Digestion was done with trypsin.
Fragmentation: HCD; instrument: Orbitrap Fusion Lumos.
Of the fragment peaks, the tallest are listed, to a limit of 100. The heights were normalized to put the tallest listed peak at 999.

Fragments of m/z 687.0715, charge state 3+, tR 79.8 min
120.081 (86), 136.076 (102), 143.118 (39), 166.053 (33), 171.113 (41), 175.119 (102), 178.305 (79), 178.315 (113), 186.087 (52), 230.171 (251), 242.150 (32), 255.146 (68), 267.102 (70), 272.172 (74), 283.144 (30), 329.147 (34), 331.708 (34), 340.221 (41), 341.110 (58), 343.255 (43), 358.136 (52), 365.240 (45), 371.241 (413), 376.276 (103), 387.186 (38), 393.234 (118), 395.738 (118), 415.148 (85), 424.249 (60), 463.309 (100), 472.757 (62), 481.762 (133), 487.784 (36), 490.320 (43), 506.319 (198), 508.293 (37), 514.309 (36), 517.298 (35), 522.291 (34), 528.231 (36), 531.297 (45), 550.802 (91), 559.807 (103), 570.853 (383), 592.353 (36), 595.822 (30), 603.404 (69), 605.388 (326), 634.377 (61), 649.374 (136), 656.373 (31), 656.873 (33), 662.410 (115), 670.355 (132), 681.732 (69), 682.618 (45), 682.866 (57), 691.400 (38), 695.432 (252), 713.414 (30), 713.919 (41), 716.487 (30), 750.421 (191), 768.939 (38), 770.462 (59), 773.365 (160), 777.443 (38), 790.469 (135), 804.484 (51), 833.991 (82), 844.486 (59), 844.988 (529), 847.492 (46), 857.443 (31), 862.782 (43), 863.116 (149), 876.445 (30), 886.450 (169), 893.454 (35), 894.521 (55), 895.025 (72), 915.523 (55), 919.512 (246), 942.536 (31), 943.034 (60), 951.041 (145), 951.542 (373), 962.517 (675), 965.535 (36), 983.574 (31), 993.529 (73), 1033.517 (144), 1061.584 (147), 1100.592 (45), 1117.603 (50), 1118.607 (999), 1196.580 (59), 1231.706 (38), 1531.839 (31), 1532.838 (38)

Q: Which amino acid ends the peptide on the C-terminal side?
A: Arginine, symbol R.

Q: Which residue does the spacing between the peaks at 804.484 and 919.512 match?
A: The distance between the peaks is 115.028, which fits the residue mass of aspartate (D), 115.027.

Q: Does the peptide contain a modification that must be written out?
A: Yes. On the peptide: a TMT 6/10/11-plex tag on the N-terminus and a TMT 6/10/11-plex tag on K8.

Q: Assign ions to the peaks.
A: 175.119 y1 +R | 272.172 y2 +P | 371.241 y3 +V | 670.355 y6 +PSD | 514.309 y7(2+) +K(tmt) | 570.853 y8(2+) +I | 713.414 y11(2+) +GLD | 777.443 y12(2+) +Q | 833.991 y13(2+) +L | 393.234 b1 +(tmt)-Y | 506.319 b2 +L | 634.377 b3 +Q | 691.400 b4 +G | 804.484 b5 +L | 919.512 b6 +D | 695.432 b8(2+) +IK(tmt) | 844.988 b11(2+) +PSD | 894.521 b12(2+) +V | 255.146 y2-NH3 | 768.939 y12-NH3(2+) | 365.240 a1 | 136.076 immonium Y | 230.171 intact tag | 713.919 y11(2+)+i | 895.025 b12(2+)+i

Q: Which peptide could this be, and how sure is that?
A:
- (tmt)-YLQGLDIK(tmt)PSDVPR (99%)
Likely co-fragmented peptide: (tmt)-EGQNDIFYITGESK(tmt) [z=3] - 376.276 y1 | 463.309 y2 | 592.353 y3 | 649.374 y4 | 750.421 y5 | 773.365 b5 | 886.450 b6 | 1033.517 b7 | 1196.580 b8